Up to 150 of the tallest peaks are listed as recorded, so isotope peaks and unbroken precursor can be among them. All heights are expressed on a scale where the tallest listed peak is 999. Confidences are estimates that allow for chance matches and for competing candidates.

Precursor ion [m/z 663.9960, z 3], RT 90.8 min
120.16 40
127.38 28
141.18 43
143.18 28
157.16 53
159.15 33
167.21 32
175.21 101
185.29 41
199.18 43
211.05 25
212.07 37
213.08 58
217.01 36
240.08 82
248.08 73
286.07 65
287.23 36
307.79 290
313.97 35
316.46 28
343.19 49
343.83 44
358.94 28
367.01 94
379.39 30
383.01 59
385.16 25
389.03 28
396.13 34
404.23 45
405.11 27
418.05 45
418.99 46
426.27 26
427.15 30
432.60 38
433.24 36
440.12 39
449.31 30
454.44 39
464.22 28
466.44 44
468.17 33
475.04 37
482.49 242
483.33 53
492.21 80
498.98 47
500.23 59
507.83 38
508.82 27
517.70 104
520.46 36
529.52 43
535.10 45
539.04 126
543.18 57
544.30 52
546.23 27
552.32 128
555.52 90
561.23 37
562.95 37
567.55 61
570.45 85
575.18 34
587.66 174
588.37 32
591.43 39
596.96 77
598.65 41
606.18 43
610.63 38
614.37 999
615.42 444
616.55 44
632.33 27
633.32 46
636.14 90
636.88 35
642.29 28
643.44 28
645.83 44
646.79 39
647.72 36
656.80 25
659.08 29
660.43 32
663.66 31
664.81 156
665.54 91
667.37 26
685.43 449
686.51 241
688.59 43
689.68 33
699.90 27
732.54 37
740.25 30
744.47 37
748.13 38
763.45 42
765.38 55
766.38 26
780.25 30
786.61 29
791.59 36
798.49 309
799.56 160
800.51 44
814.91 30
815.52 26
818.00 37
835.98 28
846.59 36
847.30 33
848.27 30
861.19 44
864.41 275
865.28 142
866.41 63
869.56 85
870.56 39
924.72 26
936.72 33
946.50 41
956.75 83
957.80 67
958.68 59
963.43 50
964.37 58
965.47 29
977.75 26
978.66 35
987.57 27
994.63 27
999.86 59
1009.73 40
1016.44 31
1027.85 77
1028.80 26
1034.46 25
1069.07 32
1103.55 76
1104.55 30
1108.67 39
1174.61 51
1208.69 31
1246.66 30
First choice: SC[Carbamidomethyl]EDSWVVASALAPLTQR
How sure: 0.99
Calculated mass: 1988.9626 Da; Precursor mass error: +1.8 ppm; Bonds covered: 12 of 17; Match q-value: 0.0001; Stretches of unproven order: S1-C2, E3-D4, S5-W6, P14-L15, T16-Q17
Peak labels:
- 614.37: y(5)
- 685.43: y(6)
- 615.42: y(5) isotope
- 798.49: y(7)
- 307.79: y(5)^2
- 864.41: b(7)
- 482.49: b(8)^2
- 686.51: y(6) isotope
- 799.56: y(7) isotope
- 865.28: b(7) isotope
- 552.32: b(10)-H2O^2
- 517.70: b(9)^2
- 175.21: y(1)
- 869.56: y(8)
- 956.75: y(9)
- 492.21: b(4)
- 248.08: b(2)
- 765.38: b(6)
- 963.43: b(8)
- 404.23: y(3)
- 870.56: y(8) isotope
- 159.15: immonium W
- 766.38: b(6) isotope
- 1034.46: b(9)

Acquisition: Species sampled: Methylorubrum extorquens PA1. Experimental condition: strain: PA1; material: bacterial cells; setting: in planta (Arabidopsis thaliana phyllosphere). Digest: trypsin. MS2 spectra: HCD, acquired on Orbitrap Fusion. Fragment tolerance: 0.5 m/z.